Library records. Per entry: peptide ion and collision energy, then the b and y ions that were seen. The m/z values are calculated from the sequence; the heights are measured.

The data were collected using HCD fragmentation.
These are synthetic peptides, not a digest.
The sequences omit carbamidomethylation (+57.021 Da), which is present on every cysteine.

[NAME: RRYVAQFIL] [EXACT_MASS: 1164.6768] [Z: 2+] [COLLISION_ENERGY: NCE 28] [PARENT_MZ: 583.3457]
peak 132.102 / 0.05 <y1>; peak 245.186 / 0.12 <y2>; peak 288.174 / 0.01 <b4^2+>; peak 313.210 / 0.04 <b2>; peak 323.693 / 0.04 <b5^2+>; peak 387.722 / 0.22 <b6^2+>; peak 392.254 / 0.02 <y3>; peak 461.256 / 0.68 <b7^2+>;
peak 476.273 / 0.01 <b3>; peak 517.798 / 1.00 <b8^2+>; peak 575.341 / 0.23 <b4>; peak 646.378 / 0.03 <b5>; peak 774.437 / 0.05 <b6>; peak 921.505 / 0.08 <b7>; peak 1009.583 / 0.02 <y8>

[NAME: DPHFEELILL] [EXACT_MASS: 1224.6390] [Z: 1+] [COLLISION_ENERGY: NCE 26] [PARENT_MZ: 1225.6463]
peak 350.146 / 0.05 <b3>; peak 497.214 / 0.08 <b4>; peak 626.257 / 0.08 <b5>; peak 755.299 / 0.22 <b6>; peak 868.384 / 0.62 <b7>; peak 981.468 / 1.00 <b8>; peak 1013.567 / 0.40 <y8>; peak 1094.552 / 0.69 <b9>;
peak 1110.619 / 0.62 <y9>

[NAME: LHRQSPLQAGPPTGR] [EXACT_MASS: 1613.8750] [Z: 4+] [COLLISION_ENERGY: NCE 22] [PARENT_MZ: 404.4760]
peak 175.119 / 0.02 <y1>; peak 215.624 / 0.02 <y4^2+>; peak 232.140 / 0.01 <y2>; peak 251.150 / 0.02 <b2>; peak 264.150 / 0.28 <y5^2+>; peak 292.661 / 0.02 <y6^2+>; peak 320.851 / 0.16 <b8^3+>; peak 333.188 / 0.04 <y3>;
peak 344.530 / 0.09 <b9^3+>; peak 360.201 / 0.03 <b6^2+>; peak 363.537 / 0.07 <b10^3+>; peak 416.743 / 0.15 <b7^2+>; peak 430.241 / 0.80 <y4>; peak 480.772 / 0.57 <b8^2+>; peak 516.291 / 0.21 <b9^2+>; peak 527.294 / 0.28 <y5>;
peak 544.802 / 1.00 <b10^2+>; peak 584.315 / 0.05 <y6>; peak 622.342 / 0.02 <b5>; peak 655.352 / 0.03 <y7>; peak 832.479 / 0.03 <b7>

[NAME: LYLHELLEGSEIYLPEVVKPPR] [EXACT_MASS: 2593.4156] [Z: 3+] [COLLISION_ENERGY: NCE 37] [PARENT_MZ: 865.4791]
peak 175.119 / 0.07 <y1>; peak 249.163 / 0.10 <y4^2+>; peak 272.172 / 0.02 <y2>; peak 277.155 / 0.06 <b2>; peak 348.232 / 0.03 <y6^2+>; peak 369.224 / 0.26 <y3>; peak 412.753 / 0.03 <y7^2+>; peak 461.279 / 0.17 <y8^2+>;
peak 497.319 / 0.10 <y4>; peak 506.279 / 0.02 <b8^2+>; peak 527.298 / 0.05 <b4>; peak 578.306 / 0.02 <b10^2+>; peak 596.388 / 0.13 <y5>; peak 656.340 / 0.13 <b5>; peak 695.456 / 0.16 <y6>; peak 769.424 / 0.18 <b6>;
peak 824.499 / 0.07 <y7>; peak 882.508 / 0.13 <b7>; peak 921.552 / 1.00 <y8>; peak 1011.551 / 0.12 <b8>; peak 1034.636 / 0.14 <y9>; peak 1068.572 / 0.06 <b9>; peak 1155.604 / 0.05 <b10>; peak 1197.699 / 0.13 <y10>;
peak 1284.647 / 0.14 <b11>; peak 1397.731 / 0.08 <b12>; peak 1560.794 / 0.02 <b13>

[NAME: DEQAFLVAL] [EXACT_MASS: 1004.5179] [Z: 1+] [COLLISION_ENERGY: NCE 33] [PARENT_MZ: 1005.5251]
peak 203.139 / 0.03 <y2>; peak 245.077 / 0.18 <b2>; peak 302.207 / 0.02 <y3>; peak 373.135 / 0.62 <b3>; peak 444.173 / 1.00 <b4>; peak 591.241 / 0.49 <b5>; peak 704.325 / 0.24 <b6>; peak 803.393 / 0.05 <b7>

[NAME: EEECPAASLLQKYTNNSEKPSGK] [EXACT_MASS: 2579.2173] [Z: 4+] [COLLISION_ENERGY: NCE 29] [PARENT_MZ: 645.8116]
peak 147.113 / 0.05 <y1>; peak 204.134 / 0.02 <y2>; peak 259.092 / 0.08 <b2>; peak 388.135 / 0.03 <b3>; peak 388.219 / 0.09 <y4>; peak 423.719 / 0.01 <y8^2+>; peak 516.314 / 0.03 <y5>; peak 531.265 / 0.02 <y10^2+>;
peak 531.946 / 0.01 <y14^3+>; peak 548.166 / 0.02 <b4>; peak 598.651 / 0.06 <y16^3+>; peak 612.796 / 0.03 <y11^2+>; peak 622.330 / 0.11 <y17^3+>; peak 645.357 / 0.64 <y6>; peak 646.009 / 0.09 <y18^3+>; peak 676.844 / 0.05 <y12^2+>;
peak 678.360 / 1.00 <y19^3+>; peak 731.704 / 0.13 <y20^3+>; peak 740.873 / 0.07 <y13^2+>; peak 797.415 / 0.12 <y14^2+>; peak 846.432 / 0.03 <y8>; peak 853.957 / 0.04 <y15^2+>; peak 897.473 / 0.11 <y16^2+>; peak 932.992 / 0.16 <y17^2+>;
peak 960.474 / 0.04 <y9>; peak 968.510 / 0.08 <y18^2+>; peak 1017.037 / 0.13 <y19^2+>; peak 1061.522 / 0.02 <y10>; peak 1224.585 / 0.03 <y11>